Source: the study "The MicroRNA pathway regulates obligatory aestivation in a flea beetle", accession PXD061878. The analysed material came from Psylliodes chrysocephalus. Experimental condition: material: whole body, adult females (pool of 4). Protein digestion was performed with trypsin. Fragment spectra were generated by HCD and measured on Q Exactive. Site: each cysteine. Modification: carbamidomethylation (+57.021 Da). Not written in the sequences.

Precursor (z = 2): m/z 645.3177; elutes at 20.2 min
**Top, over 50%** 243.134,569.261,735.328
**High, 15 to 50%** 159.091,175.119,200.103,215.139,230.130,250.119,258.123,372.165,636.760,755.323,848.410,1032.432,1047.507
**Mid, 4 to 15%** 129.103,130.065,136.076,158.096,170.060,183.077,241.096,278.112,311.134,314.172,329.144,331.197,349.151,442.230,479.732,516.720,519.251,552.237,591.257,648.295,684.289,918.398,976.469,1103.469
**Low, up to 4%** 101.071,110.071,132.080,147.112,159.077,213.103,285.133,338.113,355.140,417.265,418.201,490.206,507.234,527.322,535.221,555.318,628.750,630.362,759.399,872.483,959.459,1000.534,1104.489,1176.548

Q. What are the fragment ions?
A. y_1+ = 175.119, y_3+ = 418.201, y_4+ = 519.251, y_5+ = 648.295, y_6+ = 735.328, y_7+ = 848.410, y_8+ = 976.469, y_9+ = 1047.507, y_10+ = 1176.548, b_2+ = 243.134, b_3+ = 314.172, b_4+ = 442.230, b_5+ = 555.318, y_8-H2O++ = 479.732, a_2+ = 215.139, a_5+ = 527.322, internal AQ = 200.103, internal EAQ-H2O = 311.134, internal EAQ = 329.144, imm Q = 101.071

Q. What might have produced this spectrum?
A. LEAQLSETQDR
Probability correct: 99%